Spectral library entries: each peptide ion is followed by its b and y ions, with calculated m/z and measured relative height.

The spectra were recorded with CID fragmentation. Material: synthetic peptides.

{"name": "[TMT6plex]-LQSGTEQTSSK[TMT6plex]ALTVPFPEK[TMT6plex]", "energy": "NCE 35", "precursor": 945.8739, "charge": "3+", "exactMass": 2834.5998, "ms2": [[343.254, 40, "b1"], [376.276, 140, "y1"], [471.313, 60, "b2"], [473.284, 30, "y6²⁺"], [505.318, 20, "y2"], [558.345, 30, "b3"], [602.371, 380, "y3"], [615.366, 20, "b4"], [615.868, 10, "y9²⁺"], [716.414, 40, "b5"], [749.440, 70, "y4"], [794.497, 70, "y10²⁺"], [803.446, 280, "b11²⁺"], [838.965, 270, "b12²⁺"], [845.457, 110, "b6"], [846.492, 1000, "y5"], [881.529, 210, "y12²⁺"], [895.507, 580, "b13²⁺"], [932.053, 40, "y13²⁺"], [973.515, 110, "b7"], [995.565, 610, "b15²⁺"], [1044.091, 40, "b16²⁺"], [1046.608, 120, "y7"], [1060.604, 20, "y15²⁺"], [1074.563, 40, "b8"], [1111.128, 10, "y16²⁺"], [1117.625, 130, "b17²⁺"], [1139.638, 50, "y17²⁺"], [1159.692, 60, "y8"], [1161.595, 60, "b9"], [1183.154, 40, "y18²⁺"], [1230.729, 120, "y9"], [1247.184, 30, "y19²⁺"], [1248.627, 30, "b10"], [1990.122, 10, "b15"], [1991.158, 10, "y14"]]}

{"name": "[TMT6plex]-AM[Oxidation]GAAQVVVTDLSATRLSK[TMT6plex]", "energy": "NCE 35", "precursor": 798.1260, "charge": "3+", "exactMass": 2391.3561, "ms2": [[376.276, 333, "y1"], [463.308, 167, "y2"], [552.851, 1000, "y8²⁺"], [576.301, 333, "b4"], [759.956, 333, "y12²⁺"], [775.397, 167, "b6"], [874.465, 167, "b7"], [904.578, 333, "y6"], [909.038, 333, "y15²⁺"], [973.534, 500, "b8"], [1009.051, 167, "b18²⁺"]]}

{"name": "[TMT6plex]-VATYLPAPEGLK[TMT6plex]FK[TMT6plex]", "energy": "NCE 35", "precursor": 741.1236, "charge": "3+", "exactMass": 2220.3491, "ms2": [[329.239, 110, "b1"], [376.276, 170, "y1"], [400.276, 90, "b2"], [440.805, 40, "y3²⁺"], [497.347, 40, "y4²⁺"], [501.323, 130, "b3"], [523.344, 140, "y2"], [525.857, 300, "y5²⁺"], [590.379, 20, "y6²⁺"], [638.905, 770, "y7²⁺"], [664.387, 310, "b4"], [674.424, 90, "y8²⁺"], [722.950, 1000, "y9²⁺"], [777.471, 460, "b5"], [779.492, 270, "y10²⁺"], [850.013, 140, "b12²⁺"], [861.024, 140, "y11²⁺"], [874.524, 40, "b6"], [880.602, 60, "y3"], [911.548, 150, "y12²⁺"], [923.548, 100, "b13²⁺"], [945.561, 160, "b7"], [947.066, 210, "y13²⁺"], [993.686, 30, "y4"], [1042.613, 10, "b8"], [1050.708, 60, "y5"], [1171.656, 50, "b9"], [1179.750, 20, "y6"], [1228.677, 10, "b10"], [1276.803, 130, "y7"], [1341.762, 10, "b11"], [1347.840, 30, "y8"], [1444.893, 130, "y9"], [1557.977, 10, "y10"]]}

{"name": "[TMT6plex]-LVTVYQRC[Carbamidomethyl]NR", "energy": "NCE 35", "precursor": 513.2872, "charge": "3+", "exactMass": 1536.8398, "ms2": [[175.119, 111, "y1"], [289.162, 44, "y2"], [303.150, 44, "y4²⁺"], [343.254, 200, "b1"], [367.180, 44, "y5²⁺"], [442.323, 289, "b2"], [449.193, 333, "y3"], [498.246, 578, "y7²⁺"], [543.370, 733, "b3"], [545.335, 289, "b7²⁺"], [548.769, 67, "y8²⁺"], [598.304, 311, "y9²⁺"], [625.350, 222, "b8²⁺"], [642.439, 778, "b4"], [682.371, 1000, "b9²⁺"], [805.502, 156, "b5"], [933.561, 44, "b6"]]}

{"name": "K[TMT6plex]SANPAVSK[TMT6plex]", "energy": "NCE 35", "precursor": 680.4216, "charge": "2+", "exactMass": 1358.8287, "ms2": [[317.210, 10, "y4²⁺"], [364.219, 40, "b5²⁺"], [376.276, 280, "y1"], [399.737, 40, "b6²⁺"], [422.758, 20, "y6²⁺"], [445.297, 100, "b2"], [463.308, 1000, "y2"], [492.787, 60, "b8²⁺"], [516.334, 190, "b3"], [562.376, 330, "y3"], [630.377, 880, "b4"], [633.413, 340, "y4"], [727.430, 80, "b5"], [730.466, 670, "y5"], [798.467, 260, "b6"], [844.509, 160, "y6"], [897.536, 560, "b7"], [915.546, 120, "y7"], [984.568, 140, "b8"], [1002.578, 170, "y8"]]}

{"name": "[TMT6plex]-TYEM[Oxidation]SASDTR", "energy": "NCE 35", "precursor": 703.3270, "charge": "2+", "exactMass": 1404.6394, "ms2": [[276.167, 870, "y2"], [331.218, 30, "b1"], [494.281, 20, "b2"], [549.263, 10, "y5"], [623.324, 100, "b3"], [636.295, 20, "y6"], [770.359, 20, "b4"], [783.330, 50, "y7"], [857.391, 10, "b5"], [912.373, 10, "y8"], [928.428, 30, "b6"], [1015.460, 20, "b7"], [1075.436, 30, "y9"], [1130.487, 1000, "b8"], [1231.535, 20, "b9"]]}